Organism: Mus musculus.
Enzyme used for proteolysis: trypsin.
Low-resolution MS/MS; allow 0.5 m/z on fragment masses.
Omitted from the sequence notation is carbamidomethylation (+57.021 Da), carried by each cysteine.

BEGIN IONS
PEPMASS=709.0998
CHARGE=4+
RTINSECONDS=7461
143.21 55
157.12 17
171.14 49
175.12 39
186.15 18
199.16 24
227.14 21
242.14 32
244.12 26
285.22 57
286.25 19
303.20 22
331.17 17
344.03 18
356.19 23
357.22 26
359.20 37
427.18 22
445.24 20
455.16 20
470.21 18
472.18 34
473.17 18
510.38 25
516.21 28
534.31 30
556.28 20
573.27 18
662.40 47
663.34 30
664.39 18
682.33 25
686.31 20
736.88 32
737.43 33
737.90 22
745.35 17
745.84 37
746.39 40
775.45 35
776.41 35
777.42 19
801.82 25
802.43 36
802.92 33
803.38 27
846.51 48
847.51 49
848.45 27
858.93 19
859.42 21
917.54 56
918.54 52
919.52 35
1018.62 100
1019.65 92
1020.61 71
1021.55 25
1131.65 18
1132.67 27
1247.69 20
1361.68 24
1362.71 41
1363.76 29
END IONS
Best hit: AVNACGINCSALLQDDITAAIQCAKR (prob. 0.99)
Chemical formula: C115H197N37O40S3
Mass error: +0.7 ppm
Bond coverage: 19 of 25
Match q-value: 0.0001
Protein: Lysozyme C-2 (Lyz2, P08905)
Location: 91-116
Protein's organism: Mus musculus
Measured neutral mass: 2832.370 Da
Peak identities: [(143.21, "a2"), (157.12, "y1-18"), (171.14, "b2"), (175.12, "y1"), (285.22, "b3"), (303.20, "y2"), (356.19, "b4"), (357.22, "y3-17"), (516.21, "b5"), (534.31, "y4"), (556.28, "b6-17"), (573.27, "b6"), (662.40, "y5"), (686.31, "b7"), (736.88, "b14(2+)"), (745.84, "y13(2+)"), (775.45, "y6"), (801.82, "y14(2+)"), (846.51, "y7"), (858.93, "y15(2+)"), (917.54, "y8"), (1018.62, "y9"), (1131.65, "y10"), (1361.68, "y12")]